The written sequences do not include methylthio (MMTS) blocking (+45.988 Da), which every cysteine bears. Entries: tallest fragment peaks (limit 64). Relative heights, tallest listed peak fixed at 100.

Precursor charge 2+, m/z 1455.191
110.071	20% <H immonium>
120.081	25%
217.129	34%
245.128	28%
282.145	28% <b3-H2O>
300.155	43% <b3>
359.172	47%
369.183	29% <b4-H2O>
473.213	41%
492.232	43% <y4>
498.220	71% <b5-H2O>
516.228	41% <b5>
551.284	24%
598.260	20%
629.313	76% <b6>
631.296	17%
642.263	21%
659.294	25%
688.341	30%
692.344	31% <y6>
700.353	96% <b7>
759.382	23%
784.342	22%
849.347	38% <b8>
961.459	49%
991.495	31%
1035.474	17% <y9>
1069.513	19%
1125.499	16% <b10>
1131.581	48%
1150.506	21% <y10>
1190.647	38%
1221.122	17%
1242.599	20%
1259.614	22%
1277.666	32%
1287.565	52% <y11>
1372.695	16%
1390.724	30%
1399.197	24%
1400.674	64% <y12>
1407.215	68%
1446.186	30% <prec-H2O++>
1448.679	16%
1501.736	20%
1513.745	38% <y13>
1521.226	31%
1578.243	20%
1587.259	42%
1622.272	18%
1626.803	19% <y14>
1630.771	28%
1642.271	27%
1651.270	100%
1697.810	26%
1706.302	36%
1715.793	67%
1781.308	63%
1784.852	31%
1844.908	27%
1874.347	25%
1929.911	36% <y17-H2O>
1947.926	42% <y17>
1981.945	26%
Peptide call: (+42.01)-ASVSELACIYSALILHDDEVTVTEDK (confidence 0.99)
Modified residues: acetylation on the N-terminus; Intensity explained: 38%; Bond coverage: 15 of 25; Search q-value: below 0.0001; Taxon: Gallus gallus; Order taken from the database: A1-V3, S4-E5, S11-A12, D18-V20, T21-V22, T23-K26

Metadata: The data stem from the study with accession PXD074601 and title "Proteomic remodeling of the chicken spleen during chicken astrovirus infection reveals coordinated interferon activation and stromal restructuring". Taxonomy: Gallus gallus. Recorded for this sample: strain: specific-pathogen-free White Leghorn; material: spleen; time: 4 days post-infection. Peptides were generated by digestion with trypsin. Recorded on Q Exactive.